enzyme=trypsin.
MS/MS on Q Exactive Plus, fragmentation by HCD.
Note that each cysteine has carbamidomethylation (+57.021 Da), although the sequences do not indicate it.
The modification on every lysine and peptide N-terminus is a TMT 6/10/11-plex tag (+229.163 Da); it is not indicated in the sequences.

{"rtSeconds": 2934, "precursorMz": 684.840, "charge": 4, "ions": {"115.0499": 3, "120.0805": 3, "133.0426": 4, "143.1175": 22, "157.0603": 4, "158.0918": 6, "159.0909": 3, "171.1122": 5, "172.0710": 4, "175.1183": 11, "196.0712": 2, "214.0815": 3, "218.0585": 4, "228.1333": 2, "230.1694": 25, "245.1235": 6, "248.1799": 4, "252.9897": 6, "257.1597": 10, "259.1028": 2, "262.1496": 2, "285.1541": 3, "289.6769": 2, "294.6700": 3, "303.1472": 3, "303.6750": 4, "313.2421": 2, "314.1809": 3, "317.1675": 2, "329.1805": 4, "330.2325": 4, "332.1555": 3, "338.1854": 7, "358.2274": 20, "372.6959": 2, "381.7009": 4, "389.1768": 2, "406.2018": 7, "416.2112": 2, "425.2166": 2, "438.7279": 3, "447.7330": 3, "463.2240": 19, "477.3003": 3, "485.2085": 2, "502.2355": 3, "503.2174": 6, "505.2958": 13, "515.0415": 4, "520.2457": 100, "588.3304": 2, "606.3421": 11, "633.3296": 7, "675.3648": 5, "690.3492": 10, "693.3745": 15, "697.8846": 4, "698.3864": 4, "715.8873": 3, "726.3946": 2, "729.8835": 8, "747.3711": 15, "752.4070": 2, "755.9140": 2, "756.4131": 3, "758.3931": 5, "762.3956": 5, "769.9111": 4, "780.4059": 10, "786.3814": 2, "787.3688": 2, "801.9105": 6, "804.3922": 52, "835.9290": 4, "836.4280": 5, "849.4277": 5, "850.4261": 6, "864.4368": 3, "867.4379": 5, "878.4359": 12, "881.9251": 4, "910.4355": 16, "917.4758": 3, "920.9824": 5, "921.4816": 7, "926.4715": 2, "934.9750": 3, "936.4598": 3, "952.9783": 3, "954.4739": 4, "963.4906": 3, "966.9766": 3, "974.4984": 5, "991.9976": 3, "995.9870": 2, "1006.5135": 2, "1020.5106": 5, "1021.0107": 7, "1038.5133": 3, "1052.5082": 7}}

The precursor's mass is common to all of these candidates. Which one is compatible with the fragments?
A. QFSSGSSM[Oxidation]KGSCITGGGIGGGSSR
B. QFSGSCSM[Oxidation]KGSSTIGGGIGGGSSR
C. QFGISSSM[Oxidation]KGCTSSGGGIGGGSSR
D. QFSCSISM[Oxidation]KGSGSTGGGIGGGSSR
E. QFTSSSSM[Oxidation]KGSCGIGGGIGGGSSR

E fits best. b and y ions matched to peaks: 15 for A, 17 for B, 14 for C, 15 for D and 26 for E.

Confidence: 99%
Ion assignments: 115.0499 internal GG; 120.0805 imm(F); 133.0426 imm(C(cam)); 143.1175 internal GI-CO; 158.0918 y_1-NH3; 171.1122 internal GI; 172.0710 internal GGG; 175.1183 y_1; 218.0585 internal CG; 228.1333 internal GIG; 230.1694 cleaved tag; 245.1235 y_2-NH3; 259.1028 internal GGGS; 262.1496 y_2; 285.1541 internal GIGG; 317.1675 y_7++; 330.2325 a_1; 332.1555 y_3-NH3; 358.2274 b_1; 389.1768 y_4-NH3; 406.2018 y_4; 463.2240 y_5; 477.3003 a_2; 502.2355 y_6-H2O; 503.2174 y_6-NH3; 505.2958 b_2; 520.2457 y_6; 588.3304 b_3-H2O; 606.3421 b_3; 633.3296 y_7; 675.3648 b_4-H2O; 690.3492 y_8; 693.3745 b_4; 729.8835 b_9++; 747.3711 y_9; 752.4070 a_5; 758.3931 b_10++; 762.3956 b_5-H2O; 780.4059 b_5; 786.3814 y_10-H2O; 787.3688 y_10-NH3; 801.9105 b_11++; 804.3922 y_10; 849.4277 b_6-H2O; 850.4261 b_6-H2O isotope; 867.4379 b_6; 881.9251 b_12++; 910.4355 b_13++; 917.4758 y_11; 926.4715 a_7; 936.4598 b_7-H2O; 954.4739 b_7; 966.9766 b_14++; 974.4984 y_12; 1052.5082 b_17++